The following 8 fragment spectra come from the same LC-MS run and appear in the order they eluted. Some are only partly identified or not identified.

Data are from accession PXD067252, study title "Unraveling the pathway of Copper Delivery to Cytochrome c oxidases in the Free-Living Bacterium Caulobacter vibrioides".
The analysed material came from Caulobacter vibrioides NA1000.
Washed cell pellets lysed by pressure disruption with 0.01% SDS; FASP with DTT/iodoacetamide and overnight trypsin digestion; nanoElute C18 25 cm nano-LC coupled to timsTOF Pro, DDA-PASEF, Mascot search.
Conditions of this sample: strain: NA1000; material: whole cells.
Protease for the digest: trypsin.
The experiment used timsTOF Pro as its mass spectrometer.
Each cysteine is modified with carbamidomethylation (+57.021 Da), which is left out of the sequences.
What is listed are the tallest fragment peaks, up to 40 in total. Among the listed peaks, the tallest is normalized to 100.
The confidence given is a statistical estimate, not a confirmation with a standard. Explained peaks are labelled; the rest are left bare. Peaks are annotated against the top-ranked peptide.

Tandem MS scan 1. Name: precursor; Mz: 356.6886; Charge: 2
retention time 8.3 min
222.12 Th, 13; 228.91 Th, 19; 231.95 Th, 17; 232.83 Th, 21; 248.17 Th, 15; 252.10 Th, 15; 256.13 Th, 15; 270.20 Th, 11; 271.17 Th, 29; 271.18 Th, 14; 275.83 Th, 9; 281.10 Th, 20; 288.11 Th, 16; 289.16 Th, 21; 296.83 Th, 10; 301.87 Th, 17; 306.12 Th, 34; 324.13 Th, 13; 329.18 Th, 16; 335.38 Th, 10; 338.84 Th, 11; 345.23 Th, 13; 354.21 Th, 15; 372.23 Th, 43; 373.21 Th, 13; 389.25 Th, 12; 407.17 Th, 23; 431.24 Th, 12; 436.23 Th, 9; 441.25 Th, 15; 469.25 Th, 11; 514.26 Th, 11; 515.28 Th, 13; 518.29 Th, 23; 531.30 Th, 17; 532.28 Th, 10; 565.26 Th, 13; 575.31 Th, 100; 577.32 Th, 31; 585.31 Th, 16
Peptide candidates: not identified
Observed mass: 711.363 Da

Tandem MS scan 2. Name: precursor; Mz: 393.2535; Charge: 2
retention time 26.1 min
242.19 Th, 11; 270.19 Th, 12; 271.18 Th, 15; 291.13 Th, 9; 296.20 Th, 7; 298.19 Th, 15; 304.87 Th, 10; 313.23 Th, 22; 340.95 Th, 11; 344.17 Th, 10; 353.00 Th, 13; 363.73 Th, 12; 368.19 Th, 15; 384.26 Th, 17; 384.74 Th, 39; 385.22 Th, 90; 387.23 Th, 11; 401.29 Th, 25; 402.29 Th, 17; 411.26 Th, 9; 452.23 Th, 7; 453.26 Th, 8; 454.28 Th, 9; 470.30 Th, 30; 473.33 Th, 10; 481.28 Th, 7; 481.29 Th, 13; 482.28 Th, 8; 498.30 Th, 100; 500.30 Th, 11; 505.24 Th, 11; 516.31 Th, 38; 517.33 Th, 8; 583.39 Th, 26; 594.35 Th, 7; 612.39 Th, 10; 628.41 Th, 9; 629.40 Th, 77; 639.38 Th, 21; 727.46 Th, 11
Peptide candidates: unknown
Observed mass: 784.492 Da

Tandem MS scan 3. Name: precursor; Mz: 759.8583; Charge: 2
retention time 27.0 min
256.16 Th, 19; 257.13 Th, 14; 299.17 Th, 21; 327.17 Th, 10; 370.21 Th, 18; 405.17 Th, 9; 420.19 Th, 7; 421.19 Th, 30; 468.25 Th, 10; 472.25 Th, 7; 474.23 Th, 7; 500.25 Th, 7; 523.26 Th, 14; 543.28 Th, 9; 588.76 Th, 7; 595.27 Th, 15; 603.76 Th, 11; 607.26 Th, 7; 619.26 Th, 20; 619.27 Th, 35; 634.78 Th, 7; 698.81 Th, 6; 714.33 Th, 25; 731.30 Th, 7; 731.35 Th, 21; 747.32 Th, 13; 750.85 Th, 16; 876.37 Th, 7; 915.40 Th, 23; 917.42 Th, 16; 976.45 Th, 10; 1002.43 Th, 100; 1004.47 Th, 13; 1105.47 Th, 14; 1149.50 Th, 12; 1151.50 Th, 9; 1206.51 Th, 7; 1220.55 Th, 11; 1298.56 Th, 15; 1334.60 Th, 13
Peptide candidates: unassigned
Observed mass: 1517.702 Da

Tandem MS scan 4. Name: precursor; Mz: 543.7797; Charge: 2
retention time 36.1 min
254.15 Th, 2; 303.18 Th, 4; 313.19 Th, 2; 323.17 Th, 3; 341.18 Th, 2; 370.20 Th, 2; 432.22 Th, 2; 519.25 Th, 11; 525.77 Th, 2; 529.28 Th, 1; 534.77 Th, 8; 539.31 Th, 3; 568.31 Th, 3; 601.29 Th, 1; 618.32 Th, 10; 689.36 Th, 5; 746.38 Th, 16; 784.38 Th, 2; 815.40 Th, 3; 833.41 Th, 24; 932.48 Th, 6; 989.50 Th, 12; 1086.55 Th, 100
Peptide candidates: no confident match
Observed mass: 1085.545 Da

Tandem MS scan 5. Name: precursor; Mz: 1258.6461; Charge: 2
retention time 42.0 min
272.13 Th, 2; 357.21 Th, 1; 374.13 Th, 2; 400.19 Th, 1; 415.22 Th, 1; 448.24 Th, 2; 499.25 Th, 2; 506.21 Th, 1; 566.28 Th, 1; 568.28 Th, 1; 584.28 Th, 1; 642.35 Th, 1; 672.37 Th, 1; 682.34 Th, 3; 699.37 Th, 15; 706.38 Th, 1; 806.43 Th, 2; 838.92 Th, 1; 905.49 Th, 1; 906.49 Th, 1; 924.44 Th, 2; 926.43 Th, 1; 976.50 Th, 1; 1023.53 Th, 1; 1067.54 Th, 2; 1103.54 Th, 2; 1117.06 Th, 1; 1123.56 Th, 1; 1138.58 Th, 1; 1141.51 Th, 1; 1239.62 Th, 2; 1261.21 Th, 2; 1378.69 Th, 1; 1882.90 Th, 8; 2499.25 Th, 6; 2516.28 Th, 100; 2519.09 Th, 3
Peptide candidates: none found
Observed mass: 2515.278 Da

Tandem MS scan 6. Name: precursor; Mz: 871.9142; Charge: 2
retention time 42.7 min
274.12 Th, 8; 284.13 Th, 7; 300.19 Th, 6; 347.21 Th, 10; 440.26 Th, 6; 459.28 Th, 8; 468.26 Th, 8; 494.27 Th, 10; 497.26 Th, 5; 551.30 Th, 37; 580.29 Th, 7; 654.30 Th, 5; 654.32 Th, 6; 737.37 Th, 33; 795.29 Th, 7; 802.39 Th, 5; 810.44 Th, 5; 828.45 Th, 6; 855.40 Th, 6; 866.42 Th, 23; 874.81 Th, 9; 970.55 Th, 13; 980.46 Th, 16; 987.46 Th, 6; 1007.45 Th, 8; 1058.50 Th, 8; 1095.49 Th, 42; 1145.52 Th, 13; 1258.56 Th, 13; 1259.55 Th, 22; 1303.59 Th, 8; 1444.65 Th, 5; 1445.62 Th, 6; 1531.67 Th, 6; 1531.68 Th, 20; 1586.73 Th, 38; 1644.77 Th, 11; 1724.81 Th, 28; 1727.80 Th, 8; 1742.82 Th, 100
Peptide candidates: no confident match
Observed mass: 1741.814 Da
Several fragments fit a peptide of similar m/z: VLSWYDNEWGFATR, 2+, precursor 872.41. Ions: b3 300.19, y3 347.21, y4 494.27, y5 551.30, y6 737.37, y7 866.42, y8 980.46, b8 1007.45, y9 1095.49, y10 1258.56, y12 1531.67

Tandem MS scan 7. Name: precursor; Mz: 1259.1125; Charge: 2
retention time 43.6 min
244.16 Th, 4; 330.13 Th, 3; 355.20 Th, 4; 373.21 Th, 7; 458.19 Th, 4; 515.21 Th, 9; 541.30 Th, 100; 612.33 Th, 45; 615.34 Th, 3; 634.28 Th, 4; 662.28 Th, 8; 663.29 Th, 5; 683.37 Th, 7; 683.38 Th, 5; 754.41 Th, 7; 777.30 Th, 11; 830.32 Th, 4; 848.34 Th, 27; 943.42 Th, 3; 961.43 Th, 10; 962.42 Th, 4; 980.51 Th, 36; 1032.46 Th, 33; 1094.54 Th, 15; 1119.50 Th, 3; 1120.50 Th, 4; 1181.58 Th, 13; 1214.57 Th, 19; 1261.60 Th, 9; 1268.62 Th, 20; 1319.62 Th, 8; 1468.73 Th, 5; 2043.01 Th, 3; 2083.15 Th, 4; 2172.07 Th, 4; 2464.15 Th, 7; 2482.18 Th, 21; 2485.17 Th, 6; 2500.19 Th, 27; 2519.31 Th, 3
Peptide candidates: no peptide assigned
Observed mass: 2516.210 Da

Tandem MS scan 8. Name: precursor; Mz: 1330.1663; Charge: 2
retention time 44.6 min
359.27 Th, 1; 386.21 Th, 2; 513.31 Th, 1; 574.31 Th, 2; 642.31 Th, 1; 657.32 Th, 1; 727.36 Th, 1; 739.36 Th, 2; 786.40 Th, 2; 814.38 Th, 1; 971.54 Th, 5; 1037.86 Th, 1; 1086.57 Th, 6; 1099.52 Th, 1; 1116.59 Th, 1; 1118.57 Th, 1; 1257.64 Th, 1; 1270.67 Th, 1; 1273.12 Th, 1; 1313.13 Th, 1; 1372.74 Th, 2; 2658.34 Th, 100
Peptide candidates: no peptide assigned
Observed mass: 2658.318 Da